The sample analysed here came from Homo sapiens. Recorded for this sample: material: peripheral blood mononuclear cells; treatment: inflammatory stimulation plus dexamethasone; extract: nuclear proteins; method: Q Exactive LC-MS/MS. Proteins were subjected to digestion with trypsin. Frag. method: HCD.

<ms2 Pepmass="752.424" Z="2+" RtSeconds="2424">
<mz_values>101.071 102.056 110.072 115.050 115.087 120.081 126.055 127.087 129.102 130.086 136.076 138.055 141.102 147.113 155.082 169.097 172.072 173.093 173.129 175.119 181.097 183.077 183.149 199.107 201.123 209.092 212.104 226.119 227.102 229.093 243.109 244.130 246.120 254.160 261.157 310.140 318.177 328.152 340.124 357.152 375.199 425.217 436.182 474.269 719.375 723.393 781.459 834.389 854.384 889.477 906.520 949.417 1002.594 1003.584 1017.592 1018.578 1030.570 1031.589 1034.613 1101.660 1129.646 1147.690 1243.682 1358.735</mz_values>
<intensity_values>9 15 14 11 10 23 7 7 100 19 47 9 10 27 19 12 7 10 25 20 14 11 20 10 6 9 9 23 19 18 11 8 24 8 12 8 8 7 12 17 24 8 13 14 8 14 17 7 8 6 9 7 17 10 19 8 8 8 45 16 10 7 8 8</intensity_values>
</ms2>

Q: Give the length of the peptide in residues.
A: 15 residues in total.

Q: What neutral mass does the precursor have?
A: The m/z less the proton mass (1.00728), all multiplied by 2, is 1502.833 Da.

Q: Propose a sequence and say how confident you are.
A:
1. GGNQLPRPPIVGGNK - 99%

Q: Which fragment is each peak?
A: y1 (147.113), y2 (261.157), y3 (318.177), y4 (375.199), y5 (474.269), y8 (781.459), y10 (1034.613), y11 (1147.690), b2 (115.050), b3 (229.093), b4 (357.152), b7 (723.393), b10 (1030.570), b11 (1129.646), b13 (1243.682), y1-H2O (129.102), y1-NH3 (130.086), y2-NH3 (244.130), y10-NH3 (1017.592), b4-NH3 (340.124), a11 (1101.660), Imm-Q (101.071)

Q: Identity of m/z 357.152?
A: m/z 357.152 corresponds to b4, i.e. the first 4 residues (GGNQ), charge 1+.

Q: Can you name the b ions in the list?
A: b2, b3, b4, b7, b10, b11 and b13.